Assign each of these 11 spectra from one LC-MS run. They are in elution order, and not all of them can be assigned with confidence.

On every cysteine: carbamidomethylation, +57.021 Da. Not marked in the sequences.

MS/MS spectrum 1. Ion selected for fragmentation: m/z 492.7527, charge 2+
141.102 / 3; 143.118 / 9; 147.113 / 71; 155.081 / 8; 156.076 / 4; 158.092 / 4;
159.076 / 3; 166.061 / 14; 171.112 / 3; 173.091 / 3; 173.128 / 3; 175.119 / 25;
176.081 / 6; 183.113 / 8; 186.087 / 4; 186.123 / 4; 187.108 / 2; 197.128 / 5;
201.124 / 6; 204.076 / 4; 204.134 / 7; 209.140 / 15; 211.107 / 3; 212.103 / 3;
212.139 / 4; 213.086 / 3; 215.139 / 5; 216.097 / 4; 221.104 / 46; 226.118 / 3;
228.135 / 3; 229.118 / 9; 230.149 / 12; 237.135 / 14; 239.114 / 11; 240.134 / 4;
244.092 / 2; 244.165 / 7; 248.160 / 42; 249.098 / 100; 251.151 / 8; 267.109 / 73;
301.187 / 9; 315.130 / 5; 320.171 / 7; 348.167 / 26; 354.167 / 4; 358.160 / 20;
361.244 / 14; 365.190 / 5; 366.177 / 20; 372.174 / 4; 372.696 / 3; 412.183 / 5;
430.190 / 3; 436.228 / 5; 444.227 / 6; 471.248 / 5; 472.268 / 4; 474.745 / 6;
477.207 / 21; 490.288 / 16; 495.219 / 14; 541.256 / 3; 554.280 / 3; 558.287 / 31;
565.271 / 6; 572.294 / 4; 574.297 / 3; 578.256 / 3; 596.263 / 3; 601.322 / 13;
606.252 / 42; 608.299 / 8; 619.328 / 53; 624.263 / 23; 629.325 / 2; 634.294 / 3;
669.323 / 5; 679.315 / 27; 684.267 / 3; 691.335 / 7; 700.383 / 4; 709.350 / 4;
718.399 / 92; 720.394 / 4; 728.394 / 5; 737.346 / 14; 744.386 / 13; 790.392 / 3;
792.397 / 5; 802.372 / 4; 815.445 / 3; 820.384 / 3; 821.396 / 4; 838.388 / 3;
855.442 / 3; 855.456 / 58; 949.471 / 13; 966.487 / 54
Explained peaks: 147.113 y(1) +K, 248.160 y(2) +T, 361.244 y(3) +L, 490.288 y(4) +E, 619.328 y(5) +E, 855.456 y(7) +VH, 229.118 b(2) +[Formyl]-TV, 366.177 b(3) +H, 495.219 b(4) +E, 624.263 b(5) +E, 737.346 b(6) +L, 838.388 b(7) +T, 230.149 y(2)-H2O, 237.135 y(4)-NH3^2, 601.322 y(5)-H2O, 211.107 b(2)-H2O, 348.167 b(3)-H2O, 477.207 b(4)-H2O, 606.252 b(5)-H2O, 820.384 b(7)-H2O, 201.124 a(2), 596.263 a(5), 709.350 a(6), 354.167 int(EEL-H2O), 372.174 int(EEL)
Top hit: [Formyl]-TVHEELTK (prob. 85%); else none of these (prob. 15%)
Elemental formula: C42H69N11O16
Taxon: Homo sapiens

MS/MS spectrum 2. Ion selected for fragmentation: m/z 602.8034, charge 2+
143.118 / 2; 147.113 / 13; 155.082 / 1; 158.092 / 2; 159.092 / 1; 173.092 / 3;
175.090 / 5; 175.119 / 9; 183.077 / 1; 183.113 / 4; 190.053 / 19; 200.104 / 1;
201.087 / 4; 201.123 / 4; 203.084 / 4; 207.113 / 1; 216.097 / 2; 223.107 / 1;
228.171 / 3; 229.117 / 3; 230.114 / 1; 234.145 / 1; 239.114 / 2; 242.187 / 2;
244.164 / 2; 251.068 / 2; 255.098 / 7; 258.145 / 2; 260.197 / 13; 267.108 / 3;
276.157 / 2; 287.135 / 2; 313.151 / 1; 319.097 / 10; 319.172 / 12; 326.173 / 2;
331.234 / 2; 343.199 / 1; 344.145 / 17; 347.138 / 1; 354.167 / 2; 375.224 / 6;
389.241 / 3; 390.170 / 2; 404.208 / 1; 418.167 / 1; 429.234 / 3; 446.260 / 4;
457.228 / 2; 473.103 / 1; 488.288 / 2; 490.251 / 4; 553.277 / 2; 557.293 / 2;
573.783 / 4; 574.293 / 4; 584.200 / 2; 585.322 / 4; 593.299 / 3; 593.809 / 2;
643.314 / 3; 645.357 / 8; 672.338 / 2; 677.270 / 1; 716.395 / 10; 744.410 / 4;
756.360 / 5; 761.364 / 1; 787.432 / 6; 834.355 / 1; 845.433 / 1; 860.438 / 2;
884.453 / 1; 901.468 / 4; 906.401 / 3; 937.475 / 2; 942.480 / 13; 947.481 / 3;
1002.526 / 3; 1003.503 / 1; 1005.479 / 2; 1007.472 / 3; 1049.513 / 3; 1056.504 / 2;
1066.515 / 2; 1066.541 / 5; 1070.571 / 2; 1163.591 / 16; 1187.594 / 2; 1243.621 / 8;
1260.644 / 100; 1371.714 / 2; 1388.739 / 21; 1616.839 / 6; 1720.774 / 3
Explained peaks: 147.113 y(1) +K, 260.197 y(2) +I, 331.234 y(3) +A, 446.260 y(4) +N[Deamidated], 645.357 y(6) +AQ, 716.395 y(7) +A, 787.432 y(8) +A, 901.468 y(9) +N, 1002.526 y(10) +T, 203.084 b(2) +MA, 242.187 y(2)-H2O, 429.234 y(4)-NH3, 557.293 y(5)-NH3, 884.453 y(9)-NH3, 175.090 a(2)
Top hit: MATNAAAQN[Deamidated]AIK (prob. 98%)
Elemental formula: C49H85N15O18S
Taxon: Homo sapiens

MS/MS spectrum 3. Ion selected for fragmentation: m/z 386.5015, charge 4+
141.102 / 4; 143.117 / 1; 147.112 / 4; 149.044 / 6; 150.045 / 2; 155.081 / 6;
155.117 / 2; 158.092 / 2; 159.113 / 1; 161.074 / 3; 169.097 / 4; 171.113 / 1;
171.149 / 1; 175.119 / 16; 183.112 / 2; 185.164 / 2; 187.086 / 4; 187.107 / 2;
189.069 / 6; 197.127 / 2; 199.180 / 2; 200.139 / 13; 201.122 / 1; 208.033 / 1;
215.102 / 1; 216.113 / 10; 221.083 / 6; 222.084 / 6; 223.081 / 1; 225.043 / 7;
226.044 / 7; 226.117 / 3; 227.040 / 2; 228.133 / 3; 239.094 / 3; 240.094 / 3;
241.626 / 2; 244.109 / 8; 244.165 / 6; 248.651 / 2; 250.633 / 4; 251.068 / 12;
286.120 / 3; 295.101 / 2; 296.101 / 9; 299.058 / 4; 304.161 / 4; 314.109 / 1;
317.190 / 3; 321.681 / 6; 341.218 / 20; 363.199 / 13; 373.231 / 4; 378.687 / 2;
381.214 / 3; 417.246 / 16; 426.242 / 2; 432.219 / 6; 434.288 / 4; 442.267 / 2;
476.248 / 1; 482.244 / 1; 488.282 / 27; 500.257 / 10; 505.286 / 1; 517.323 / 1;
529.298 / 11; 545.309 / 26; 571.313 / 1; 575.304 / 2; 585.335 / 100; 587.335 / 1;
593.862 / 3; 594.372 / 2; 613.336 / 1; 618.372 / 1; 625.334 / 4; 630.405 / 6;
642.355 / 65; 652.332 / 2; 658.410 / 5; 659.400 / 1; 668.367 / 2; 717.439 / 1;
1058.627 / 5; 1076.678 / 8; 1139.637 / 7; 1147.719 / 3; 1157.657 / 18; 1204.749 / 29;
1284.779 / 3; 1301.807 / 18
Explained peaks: 147.112 y(1) +K, 244.165 y(2) +P, 1076.678 y(9), 1147.719 y(10) +A, 1204.749 y(11) +G, 1301.807 y(12) +P, 594.372 y(11)-NH3^2, 1284.779 y(12)-NH3
Top hit: LKPGAPLRPK[Methyl]LNPK (prob. 30%); else LKPGAPLR[Methyl]PKLNPK (prob. 5%); else none of these (prob. 65%)

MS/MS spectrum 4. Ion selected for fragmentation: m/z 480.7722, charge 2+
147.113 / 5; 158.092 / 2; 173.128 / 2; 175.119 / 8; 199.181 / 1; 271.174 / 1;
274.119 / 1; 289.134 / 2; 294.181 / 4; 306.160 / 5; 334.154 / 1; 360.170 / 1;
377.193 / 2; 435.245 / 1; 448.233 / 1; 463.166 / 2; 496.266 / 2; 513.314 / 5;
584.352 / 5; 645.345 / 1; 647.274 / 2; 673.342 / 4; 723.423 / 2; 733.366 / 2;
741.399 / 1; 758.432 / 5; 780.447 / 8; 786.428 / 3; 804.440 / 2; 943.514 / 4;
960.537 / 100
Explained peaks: 175.119 y(1) +R, 513.314 y(4) +PQL, 584.352 y(5) +A, 377.193 b(3) +YGR, 448.233 b(4) +A, 673.342 b(6) +PQ, 786.428 b(7) +L, 158.092 y(1)-NH3, 271.174 y(2)-NH3, 723.423 y(6)-NH3, 780.447 y(7)-NH3, 360.170 b(3)-NH3, 645.345 a(6), 758.432 a(7), 960.537 precursor
Top hit: YGRAPQLR (prob. 98%)
Elemental formula: C42H69N15O11
Taxon: Homo sapiens
Specificity: one end was not made by the enzyme

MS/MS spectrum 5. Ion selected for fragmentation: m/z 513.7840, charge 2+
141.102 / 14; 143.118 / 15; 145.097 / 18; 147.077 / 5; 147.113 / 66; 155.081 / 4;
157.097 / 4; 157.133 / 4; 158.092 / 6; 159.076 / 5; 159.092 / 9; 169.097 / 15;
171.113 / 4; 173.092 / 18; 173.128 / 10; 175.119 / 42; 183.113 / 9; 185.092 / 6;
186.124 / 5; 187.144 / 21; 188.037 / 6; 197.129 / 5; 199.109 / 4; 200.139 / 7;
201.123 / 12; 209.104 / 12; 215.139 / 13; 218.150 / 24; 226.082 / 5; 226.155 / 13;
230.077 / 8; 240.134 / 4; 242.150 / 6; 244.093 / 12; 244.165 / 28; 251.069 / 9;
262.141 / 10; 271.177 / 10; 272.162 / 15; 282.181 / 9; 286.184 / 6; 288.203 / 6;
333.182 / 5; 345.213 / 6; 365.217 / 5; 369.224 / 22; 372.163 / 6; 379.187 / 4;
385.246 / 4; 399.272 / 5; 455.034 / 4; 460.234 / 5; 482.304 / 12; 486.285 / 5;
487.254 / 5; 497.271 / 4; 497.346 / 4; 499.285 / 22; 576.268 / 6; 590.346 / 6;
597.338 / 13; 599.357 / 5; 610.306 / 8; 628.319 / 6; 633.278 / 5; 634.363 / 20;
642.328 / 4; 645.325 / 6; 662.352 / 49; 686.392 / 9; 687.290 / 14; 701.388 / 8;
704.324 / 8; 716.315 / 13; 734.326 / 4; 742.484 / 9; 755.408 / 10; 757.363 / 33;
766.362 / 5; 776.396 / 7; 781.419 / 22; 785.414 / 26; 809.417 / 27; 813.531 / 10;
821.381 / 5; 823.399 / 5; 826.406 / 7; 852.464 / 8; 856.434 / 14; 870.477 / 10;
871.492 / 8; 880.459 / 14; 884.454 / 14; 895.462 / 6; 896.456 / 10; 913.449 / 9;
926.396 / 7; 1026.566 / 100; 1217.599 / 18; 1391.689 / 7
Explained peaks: 147.113 y(1) +K, 218.150 y(2) +A, 365.217 y(3) +F, 642.328 y(5) +NY, 755.408 y(6) +L, 884.454 y(7) +E, 272.162 b(2) +K[Methyl]E, 385.246 b(3) +L, 499.285 b(4) +N, 662.352 b(5) +Y, 809.417 b(6) +F, 880.459 b(7) +A, 200.139 y(2)-H2O, 201.123 y(2)-NH3, 645.325 b(5)-NH3, 244.165 a(2), 781.419 a(6), 852.464 a(7), 1026.566 precursor
Top hit: K[Methyl]ELNYFAK (prob. 90%)
Elemental formula: C49H75N11O13
Taxon: Homo sapiens

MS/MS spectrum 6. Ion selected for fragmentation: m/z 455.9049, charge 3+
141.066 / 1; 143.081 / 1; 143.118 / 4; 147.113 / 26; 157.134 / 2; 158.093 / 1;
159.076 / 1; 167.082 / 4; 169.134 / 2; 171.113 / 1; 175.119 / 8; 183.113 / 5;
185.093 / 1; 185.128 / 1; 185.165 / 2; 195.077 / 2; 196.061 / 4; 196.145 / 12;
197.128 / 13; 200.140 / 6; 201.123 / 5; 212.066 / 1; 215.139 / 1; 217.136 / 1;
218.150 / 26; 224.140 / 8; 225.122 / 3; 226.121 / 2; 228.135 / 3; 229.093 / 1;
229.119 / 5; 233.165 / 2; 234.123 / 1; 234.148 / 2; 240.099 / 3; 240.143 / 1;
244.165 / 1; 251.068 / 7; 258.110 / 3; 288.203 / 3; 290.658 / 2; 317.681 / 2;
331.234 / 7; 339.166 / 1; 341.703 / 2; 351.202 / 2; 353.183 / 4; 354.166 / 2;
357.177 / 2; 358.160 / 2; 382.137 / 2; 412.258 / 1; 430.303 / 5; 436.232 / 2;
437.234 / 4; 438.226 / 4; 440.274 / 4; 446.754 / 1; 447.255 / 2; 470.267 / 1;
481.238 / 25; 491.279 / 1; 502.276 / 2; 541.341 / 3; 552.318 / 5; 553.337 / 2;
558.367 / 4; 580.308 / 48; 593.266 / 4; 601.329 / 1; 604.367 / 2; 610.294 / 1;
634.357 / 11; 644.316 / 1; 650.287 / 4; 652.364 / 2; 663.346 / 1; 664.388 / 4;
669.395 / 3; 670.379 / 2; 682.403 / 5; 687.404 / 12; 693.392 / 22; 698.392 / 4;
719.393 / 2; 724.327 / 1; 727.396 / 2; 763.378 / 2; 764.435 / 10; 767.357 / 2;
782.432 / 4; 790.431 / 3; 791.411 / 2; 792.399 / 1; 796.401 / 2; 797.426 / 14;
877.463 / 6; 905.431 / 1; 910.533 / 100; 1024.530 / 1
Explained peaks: 147.113 y(1) +K, 491.279 y(4) +K[Methyl]DS, 604.367 y(5) +I, 719.393 y(6) +D, 790.431 y(7) +A, 877.463 y(8) +S, 1024.530 y(9) +F, 228.135 b(2) +IN, 200.140 a(2)
Top hit: INNFSADIK[Methyl]DSK (prob. 35%); else none of these (prob. 65%)

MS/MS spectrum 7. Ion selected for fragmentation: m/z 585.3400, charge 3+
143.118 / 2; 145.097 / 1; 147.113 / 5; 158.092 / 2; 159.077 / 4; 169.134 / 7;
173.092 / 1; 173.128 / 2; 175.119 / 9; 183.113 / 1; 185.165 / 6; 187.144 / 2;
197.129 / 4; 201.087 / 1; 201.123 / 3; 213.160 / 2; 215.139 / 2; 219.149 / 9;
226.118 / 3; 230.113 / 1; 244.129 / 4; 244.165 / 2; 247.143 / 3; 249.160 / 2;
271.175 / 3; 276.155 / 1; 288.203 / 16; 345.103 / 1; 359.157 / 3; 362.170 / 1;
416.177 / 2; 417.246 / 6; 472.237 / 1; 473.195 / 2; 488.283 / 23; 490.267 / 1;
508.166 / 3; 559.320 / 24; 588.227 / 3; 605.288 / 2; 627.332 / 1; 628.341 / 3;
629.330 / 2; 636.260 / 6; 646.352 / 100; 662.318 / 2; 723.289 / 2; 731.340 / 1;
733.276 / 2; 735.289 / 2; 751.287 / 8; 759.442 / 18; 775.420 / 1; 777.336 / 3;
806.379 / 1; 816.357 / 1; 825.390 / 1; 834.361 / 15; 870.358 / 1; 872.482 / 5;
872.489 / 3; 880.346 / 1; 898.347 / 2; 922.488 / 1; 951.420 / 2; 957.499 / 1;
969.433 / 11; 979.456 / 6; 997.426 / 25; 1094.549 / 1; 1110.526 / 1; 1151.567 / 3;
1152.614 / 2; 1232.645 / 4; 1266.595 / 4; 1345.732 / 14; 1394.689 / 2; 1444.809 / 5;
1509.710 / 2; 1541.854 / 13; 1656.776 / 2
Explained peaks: 147.113 y(1) +K, 276.155 y(2) +E, 1232.645 y(12), 1345.732 y(13) +L, 1444.809 y(14) +V, 1541.854 y(15) +P, 213.160 b(2) +LV, 185.165 a(2)
Top hit: LVPVLSAK[Methyl]AAQASDLEK (prob. 30%); else none of these (prob. 70%)

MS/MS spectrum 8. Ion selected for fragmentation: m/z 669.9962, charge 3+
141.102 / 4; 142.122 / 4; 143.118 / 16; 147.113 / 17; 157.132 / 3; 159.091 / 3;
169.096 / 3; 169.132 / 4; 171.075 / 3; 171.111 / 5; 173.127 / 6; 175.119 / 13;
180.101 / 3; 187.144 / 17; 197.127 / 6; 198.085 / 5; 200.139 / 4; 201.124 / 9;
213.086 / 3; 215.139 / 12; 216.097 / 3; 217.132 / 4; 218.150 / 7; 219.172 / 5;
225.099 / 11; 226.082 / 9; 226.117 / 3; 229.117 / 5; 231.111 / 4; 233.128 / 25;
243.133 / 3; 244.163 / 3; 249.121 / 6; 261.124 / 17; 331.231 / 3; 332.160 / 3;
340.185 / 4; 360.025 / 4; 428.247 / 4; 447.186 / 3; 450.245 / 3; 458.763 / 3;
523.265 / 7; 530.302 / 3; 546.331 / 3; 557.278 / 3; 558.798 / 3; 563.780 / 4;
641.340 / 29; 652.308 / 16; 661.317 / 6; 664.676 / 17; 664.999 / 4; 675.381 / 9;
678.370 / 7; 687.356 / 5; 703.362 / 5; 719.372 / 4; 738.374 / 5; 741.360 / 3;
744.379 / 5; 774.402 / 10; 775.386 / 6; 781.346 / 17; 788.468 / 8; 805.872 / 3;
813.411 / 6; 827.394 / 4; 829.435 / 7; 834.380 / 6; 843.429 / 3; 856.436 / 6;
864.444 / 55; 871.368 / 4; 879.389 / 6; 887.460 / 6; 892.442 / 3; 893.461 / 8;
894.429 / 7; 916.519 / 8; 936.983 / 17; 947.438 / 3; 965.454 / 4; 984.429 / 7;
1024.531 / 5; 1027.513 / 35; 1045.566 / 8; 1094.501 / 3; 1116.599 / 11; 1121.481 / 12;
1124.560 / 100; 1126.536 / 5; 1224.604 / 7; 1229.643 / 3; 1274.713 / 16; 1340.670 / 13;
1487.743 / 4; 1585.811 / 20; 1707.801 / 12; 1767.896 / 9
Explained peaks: 147.113 y(1) +K, 218.150 y(2) +A, 687.356 y(7), 774.402 y(8) +S, 1024.531 y(10) +HL, 641.340 y(13)^2 +SGL, 843.429 y(16)^2 +FQE, 226.082 b(2) +QD[Dehydrated], 871.368 b(8), 984.429 b(9) +L, 1121.481 b(10) +H, 661.317 b(12)^2 +LS, 200.139 y(2)-H2O, 201.124 y(2)-NH3, 652.308 b(12)-H2O^2, 198.085 a(2)
Top hit: QD[Dehydrated]PFQESGLHLSPTAAEAK (prob. 80%); else none of these (prob. 20%)

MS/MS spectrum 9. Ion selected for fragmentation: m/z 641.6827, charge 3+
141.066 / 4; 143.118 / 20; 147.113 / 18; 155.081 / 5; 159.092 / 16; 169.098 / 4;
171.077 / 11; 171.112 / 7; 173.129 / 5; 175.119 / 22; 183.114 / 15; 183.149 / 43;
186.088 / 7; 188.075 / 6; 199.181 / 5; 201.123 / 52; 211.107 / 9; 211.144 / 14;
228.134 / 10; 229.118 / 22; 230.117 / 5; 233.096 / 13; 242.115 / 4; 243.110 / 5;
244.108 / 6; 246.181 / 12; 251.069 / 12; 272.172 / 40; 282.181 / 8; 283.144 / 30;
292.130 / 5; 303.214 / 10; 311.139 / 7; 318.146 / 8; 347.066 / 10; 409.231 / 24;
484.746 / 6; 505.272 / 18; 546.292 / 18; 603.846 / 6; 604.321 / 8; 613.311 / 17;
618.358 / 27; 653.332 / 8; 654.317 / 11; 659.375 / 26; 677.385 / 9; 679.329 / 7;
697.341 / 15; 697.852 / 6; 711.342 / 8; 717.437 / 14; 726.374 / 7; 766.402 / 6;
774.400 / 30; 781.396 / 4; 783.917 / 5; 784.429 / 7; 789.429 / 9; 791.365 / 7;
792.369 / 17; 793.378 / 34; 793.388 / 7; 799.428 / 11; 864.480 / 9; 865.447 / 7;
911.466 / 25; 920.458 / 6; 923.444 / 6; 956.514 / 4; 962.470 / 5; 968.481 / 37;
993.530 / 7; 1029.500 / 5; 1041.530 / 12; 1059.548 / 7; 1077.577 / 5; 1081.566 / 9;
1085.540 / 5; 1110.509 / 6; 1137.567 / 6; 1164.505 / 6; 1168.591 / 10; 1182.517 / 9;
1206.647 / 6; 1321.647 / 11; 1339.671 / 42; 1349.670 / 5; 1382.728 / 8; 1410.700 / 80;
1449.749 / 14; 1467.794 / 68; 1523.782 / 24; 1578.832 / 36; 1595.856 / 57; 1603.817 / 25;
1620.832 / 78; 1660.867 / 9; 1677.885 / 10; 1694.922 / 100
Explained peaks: 147.113 y(1) +K, 303.214 y(2) +R, 505.272 y(4) +SD, 618.358 y(5) +I, 993.530 y(8) +EFV, 603.846 y(10)^2 +AK[Methyl], 677.385 y(11)^2 +F, 1467.794 y(12) +N, 1595.856 y(13) +Q, 1694.922 y(14) +V, 229.118 b(2) +EV, 1059.548 b(9), 1620.832 b(14), 1578.832 y(13)-NH3, 789.429 y(13)-H2O^2, 1677.885 y(14)-NH3, 211.107 b(2)-H2O, 1041.530 b(9)-H2O, 201.123 a(2)
Top hit: EVVQNFAK[Methyl]EFVISDRK (prob. 85%); else none of these (prob. 15%)
Elemental formula: C87H139N23O26
Taxon: Homo sapiens

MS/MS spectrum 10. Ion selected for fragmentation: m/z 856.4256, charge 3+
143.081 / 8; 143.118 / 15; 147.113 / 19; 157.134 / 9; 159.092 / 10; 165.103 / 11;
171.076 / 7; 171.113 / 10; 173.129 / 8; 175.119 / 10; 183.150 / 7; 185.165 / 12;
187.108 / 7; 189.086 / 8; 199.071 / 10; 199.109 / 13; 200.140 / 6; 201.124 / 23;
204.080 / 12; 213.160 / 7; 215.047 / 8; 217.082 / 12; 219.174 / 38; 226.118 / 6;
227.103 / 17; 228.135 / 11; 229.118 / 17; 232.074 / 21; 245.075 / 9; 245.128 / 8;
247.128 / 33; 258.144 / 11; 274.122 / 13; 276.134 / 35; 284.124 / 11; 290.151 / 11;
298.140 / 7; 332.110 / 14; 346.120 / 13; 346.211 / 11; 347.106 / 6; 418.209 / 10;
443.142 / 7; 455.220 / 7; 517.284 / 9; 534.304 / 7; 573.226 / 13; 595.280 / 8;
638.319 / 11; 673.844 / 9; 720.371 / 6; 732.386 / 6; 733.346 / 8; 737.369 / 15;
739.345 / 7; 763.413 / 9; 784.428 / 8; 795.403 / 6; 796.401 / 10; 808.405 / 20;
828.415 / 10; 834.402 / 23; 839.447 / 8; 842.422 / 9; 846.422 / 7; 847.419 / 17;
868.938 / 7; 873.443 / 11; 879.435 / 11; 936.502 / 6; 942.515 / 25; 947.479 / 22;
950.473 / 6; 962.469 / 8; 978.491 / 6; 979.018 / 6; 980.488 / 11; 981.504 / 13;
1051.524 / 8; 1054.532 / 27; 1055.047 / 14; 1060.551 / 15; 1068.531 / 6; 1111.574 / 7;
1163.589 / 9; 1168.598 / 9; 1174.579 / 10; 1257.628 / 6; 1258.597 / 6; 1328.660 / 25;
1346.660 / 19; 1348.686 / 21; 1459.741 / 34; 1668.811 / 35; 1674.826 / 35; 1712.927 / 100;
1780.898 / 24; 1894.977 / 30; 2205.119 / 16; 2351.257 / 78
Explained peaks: 247.128 y(2) +DL, 962.469 y(18)^2, 143.081 b(2) +AA, 290.151 b(3) +F, 418.209 b(4) +Q, 796.401 b(15)^2, 229.118 y(2)-H2O, 1346.660 b(13)-H2O, 1459.741 b(14)-H2O, 1674.826 b(16)-H2O, 873.443 b(17)-H2O^2
Top hit: AAFQPEANPSHLTLNTALVESEDL (prob. 35%); else ACNLDVILGFDGSRDQN[Deamidated]VFVAQK (prob. 20%); else ACNLDVILGFDGSRDQ[Deamidated]NVFVAQK (prob. 5%); else ACN[Deamidated]LDVILGFDGSRDQNVFVAQK (prob. 5%); else none of these (prob. 35%)

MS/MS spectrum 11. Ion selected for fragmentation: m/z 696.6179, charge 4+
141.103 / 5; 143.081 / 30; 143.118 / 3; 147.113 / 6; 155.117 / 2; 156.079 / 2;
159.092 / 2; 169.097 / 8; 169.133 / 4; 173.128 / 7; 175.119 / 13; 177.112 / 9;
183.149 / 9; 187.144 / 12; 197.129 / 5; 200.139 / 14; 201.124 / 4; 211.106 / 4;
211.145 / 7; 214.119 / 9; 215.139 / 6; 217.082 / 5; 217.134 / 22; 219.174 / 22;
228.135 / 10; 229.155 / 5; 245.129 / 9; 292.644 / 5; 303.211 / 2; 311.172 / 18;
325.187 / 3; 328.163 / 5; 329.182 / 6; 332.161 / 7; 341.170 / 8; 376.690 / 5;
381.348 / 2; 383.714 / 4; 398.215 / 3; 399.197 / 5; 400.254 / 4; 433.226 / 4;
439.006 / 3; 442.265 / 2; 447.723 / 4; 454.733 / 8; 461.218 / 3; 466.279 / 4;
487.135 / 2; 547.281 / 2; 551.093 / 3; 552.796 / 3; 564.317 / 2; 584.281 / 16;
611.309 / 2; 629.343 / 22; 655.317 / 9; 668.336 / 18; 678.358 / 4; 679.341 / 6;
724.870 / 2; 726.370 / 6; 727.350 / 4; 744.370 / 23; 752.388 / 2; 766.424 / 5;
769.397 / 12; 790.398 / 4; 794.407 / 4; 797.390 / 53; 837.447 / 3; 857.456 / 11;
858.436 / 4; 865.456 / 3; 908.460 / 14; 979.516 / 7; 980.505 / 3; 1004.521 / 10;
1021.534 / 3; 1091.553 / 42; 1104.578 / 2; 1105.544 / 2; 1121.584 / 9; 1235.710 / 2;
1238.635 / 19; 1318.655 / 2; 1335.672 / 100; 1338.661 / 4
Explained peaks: 147.113 y(1) +K, 744.370 y(5), 857.456 y(6) +I, 1004.521 y(7) +F, 1091.553 y(8) +S, 1335.672 y(10) +PF, 668.336 y(10)^2, 724.870 y(11)^2 +L, 143.081 b(2) +AA, 214.119 b(3) +A, 311.172 b(4) +P, 797.390 b(8), 399.197 b(8)^2, 447.723 b(9)^2 +P, 1121.584 b(11) +LN, 1318.655 b(13)-NH3, 769.397 a(8), 141.103 int(AP-CO), 169.097 int(AP), 183.149 int(PL-CO), 187.144 int(IT-CO), 197.129 int(IT-H2O), 200.139 int(LN-CO), 211.145 int(PL), 215.139 int(IT), 217.134 int(PF-CO), 228.135 int(LN), 245.129 int(PF), 325.187 int(NPL), 329.182 int(NIT), 332.161 int(PFS), 442.265 int(LNIT), 584.281 int(PDRTN)
Top hit: AAAPDRTNPLNITLPFSFIDYYK[Formyl]K (prob. 85%); else none of these (prob. 15%)
Elemental formula: C130H195N31O37
Taxon: Homo sapiens

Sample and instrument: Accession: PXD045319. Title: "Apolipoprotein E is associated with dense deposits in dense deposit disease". This one is from Homo sapiens. Recorded for this sample: material: laser-microdissected glomeruli (FFPE kidney biopsy); clinical group: C3 glomerulonephritis. Enzyme used for proteolysis: trypsin.